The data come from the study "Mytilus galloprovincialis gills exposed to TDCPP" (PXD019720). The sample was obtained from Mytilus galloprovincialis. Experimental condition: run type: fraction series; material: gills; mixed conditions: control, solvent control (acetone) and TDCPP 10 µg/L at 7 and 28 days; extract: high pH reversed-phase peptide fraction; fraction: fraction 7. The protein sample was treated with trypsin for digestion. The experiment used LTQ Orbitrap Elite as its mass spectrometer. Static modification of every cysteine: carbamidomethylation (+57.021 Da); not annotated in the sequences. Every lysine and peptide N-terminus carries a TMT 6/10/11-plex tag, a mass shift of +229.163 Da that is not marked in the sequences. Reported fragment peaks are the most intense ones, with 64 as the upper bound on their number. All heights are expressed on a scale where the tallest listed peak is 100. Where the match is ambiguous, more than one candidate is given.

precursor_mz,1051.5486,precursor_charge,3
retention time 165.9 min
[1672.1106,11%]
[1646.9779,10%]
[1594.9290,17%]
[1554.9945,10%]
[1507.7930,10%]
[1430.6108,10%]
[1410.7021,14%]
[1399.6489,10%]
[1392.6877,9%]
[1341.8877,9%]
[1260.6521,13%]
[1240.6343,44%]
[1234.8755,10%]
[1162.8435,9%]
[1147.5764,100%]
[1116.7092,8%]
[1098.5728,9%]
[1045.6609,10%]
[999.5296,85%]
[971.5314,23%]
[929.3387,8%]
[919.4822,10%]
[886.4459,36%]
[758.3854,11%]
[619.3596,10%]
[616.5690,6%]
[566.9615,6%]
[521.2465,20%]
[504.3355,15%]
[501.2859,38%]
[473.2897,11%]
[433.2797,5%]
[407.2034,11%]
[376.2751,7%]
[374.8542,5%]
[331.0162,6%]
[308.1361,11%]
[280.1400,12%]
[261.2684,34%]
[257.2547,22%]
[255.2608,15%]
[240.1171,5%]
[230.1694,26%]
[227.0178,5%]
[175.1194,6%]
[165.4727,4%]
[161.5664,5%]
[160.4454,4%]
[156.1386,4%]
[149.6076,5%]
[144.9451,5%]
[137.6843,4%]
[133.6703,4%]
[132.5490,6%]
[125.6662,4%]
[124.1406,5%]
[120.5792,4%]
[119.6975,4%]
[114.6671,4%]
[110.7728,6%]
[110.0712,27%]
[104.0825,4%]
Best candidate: DGVP[Oxidation]GSAGLP[Oxidation]GAP[Oxidation]GHVFVIPMNWDQK (confidence 0.40); alternatively anything else (confidence 0.60)
Neutral mass: 3151.624 Da
Peak identities:
376.2751,y1
504.3355,y2
619.3596,y3
919.4822,y5
1147.5764,y7
1260.6521,y8
501.2859,b3
758.3854,b6
886.4459,b8
999.5296,b9
1240.6343,b12
1410.7021,b14
1392.6877,b14-18
473.2897,a3
971.5314,a9
308.1361,int. P[Oxidation]GH
407.2034,int. P[Oxidation]GHV
110.0712,imm(H)
230.1694,cleaved tag